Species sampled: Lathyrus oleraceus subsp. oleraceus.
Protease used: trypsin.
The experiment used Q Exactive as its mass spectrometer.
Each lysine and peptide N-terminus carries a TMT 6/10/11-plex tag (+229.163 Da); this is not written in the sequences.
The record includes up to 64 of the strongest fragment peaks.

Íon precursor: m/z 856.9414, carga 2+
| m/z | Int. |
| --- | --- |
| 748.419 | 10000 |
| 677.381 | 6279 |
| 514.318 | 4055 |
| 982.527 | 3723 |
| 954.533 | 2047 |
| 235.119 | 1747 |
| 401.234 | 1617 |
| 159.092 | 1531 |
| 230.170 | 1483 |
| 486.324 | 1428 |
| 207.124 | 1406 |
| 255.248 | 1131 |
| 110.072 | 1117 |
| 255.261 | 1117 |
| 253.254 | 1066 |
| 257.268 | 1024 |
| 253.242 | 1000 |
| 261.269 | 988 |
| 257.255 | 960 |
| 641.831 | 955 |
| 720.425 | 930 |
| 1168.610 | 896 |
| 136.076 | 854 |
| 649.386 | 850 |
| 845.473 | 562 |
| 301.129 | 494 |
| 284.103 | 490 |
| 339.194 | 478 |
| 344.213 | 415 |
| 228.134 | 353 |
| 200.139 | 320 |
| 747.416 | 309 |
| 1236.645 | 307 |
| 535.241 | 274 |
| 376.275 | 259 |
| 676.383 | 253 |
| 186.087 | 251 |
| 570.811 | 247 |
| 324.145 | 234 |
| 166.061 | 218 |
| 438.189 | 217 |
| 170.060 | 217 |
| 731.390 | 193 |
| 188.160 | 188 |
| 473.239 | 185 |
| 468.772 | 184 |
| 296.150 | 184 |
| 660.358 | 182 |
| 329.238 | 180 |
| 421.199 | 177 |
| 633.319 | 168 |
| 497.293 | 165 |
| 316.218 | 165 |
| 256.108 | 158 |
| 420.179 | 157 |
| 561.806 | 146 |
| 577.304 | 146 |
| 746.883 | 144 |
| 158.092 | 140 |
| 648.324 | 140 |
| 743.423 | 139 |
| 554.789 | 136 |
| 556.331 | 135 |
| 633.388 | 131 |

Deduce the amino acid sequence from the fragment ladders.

Neutral mass 1711.868 Da (precursor m/z 856.9414, 2+).

Stepping through the b ions from the N-terminus, beginning from a proton (1.007):
b1 344.213: +343.206 = N with the terminal +229.16
b2 401.234: +57.021 = G
b3 514.318: +113.084 = L/I
b4 677.381: +163.063 = Y
b5 748.419: +71.038 = A
b6 845.473: +97.054 = P
b7 982.527: +137.054 = H
b8 1168.610: +186.083 = W
From the last b ion to the whole peptide (MH+ - H2O): 526.25 = unidentified residues

Result: NGLYAPHW<526.25>, incomplete where a mass is shown. I and L are not distinguished.

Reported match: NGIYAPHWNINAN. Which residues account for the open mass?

Gap 526.25 -> NINAN (526.250)
Its calculated mass is 1711.863 Da, and the precursor gives 1711.868.

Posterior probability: 0.99
Labelled peaks: 110.072 is immonium H, 136.076 is immonium Y, 159.092 is immonium W, 186.087 is y2-H2O+, 200.139 is int NI-CO, 207.124 is int PH-CO, 228.134 is int NI, 230.170 is tag ion, 235.119 is int PH, 296.150 is int HW-CO, 301.129 is int WN, 316.218 is a1+, 324.145 is int HW, 344.213 is b1+, 401.234 is b2+, 421.199 is int PHW, 438.189 is int HWN, 486.324 is a3+, 497.293 is b3-NH3+, 514.318 is b3+, 535.241 is int PHWN, 633.319 is b9-NH3++, 641.831 is b9++, 648.324 is int PHWNI, 649.386 is a4+, 660.358 is b4-NH3+, 677.381 is b4+, 720.425 is a5+, 731.390 is b5-NH3+, 746.883 is b11-NH3++, 748.419 is b5+, 845.473 is b6+, 954.533 is a7+, 982.527 is b7+, 1168.610 is b8+